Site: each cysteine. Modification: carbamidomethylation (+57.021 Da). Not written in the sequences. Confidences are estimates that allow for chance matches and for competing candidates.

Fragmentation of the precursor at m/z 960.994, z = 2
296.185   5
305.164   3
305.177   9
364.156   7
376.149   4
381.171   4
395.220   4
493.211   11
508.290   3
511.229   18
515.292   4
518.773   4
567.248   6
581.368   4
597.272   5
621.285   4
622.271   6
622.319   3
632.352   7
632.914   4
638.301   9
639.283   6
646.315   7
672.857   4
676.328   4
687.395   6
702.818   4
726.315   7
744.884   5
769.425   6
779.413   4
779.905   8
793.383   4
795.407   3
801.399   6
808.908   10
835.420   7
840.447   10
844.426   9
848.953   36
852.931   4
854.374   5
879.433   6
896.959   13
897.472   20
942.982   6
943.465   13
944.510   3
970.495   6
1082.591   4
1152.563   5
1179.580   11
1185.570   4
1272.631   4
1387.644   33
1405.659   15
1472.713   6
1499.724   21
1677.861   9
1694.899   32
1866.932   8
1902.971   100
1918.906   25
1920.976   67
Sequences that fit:
#1 EPHFQSLLEAHDIVASK	0.99
Share of listed intensity explained: 45%; Bonds covered: 12 of 16; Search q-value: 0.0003; Protein: Protein PALS2 (Pals2, Q9JLB0); Species: Mus musculus; Order not shown by the fragments: E1-P2, L8-E9, I13-V14, S16-K17
Ion assignments: 305.177 = y3, 364.156 = b3, 493.211 = b4-H2O, 511.229 = b4, 597.272 = int PHFQS, 621.285 = b5-H2O, 622.271 = b5-NH3, 632.352 = y6, 639.283 = b5, 702.818 = b12^2, 726.315 = b6, 769.425 = y7, 779.413 = y14^2, 808.908 = b14^2, 835.420 = b15-H2O^2, 840.447 = y8, 844.426 = b15^2, 879.433 = b16-NH3^2, 1082.591 = y10, 1152.563 = b10, 1387.644 = b12-NH3, 1499.724 = b13-H2O, 1677.861 = y15-NH3, 1694.899 = y15, 1920.976 = precursor

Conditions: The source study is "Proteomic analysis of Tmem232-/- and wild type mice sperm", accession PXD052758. The sample analysed here came from Mus musculus. The sample: material: sperm from caudal epididymis; time: 8 weeks old; multiplexed genotypes: Tmem232 knockout and wild type. Proteolytic enzyme: trypsin. The peptides were measured on timsTOF Pro. Multiply charged fragments may be listed at their singly charged m/z, since the data were charge-deconvoluted.